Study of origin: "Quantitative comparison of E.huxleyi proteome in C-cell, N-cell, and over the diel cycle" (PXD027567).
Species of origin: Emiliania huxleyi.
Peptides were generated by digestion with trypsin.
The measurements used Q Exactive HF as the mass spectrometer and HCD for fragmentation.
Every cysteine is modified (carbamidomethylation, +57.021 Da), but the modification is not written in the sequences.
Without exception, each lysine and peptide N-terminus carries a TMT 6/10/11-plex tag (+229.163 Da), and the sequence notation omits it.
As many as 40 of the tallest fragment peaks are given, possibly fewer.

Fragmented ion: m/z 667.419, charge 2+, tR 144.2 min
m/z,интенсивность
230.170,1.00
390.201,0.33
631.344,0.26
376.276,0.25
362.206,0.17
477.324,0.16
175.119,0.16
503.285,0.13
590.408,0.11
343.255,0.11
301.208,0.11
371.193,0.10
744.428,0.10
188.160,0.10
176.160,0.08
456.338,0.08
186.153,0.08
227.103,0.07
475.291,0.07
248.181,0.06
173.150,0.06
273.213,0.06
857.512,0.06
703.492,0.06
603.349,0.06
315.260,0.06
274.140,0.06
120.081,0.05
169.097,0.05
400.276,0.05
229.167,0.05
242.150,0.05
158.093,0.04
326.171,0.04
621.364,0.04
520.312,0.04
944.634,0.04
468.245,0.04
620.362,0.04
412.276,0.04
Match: CLQLLTK (99%)
PTMs: only the fixed ones
Molecular formula: C54[13C]8H110N12[15N]2O15S
Intensity explained: 63%
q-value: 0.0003
Measured neutral mass: 1332.823 Da
Order taken from the database: none
Marked peaks:
230.170 intact tag
242.150 int(LQ)
362.206 a1
376.276 y1
390.201 b1
475.291 a2
477.324 y2
503.285 b2
590.408 y3
603.349 a3
631.344 b3
703.492 y4
744.428 b4
857.512 b5
944.634 y6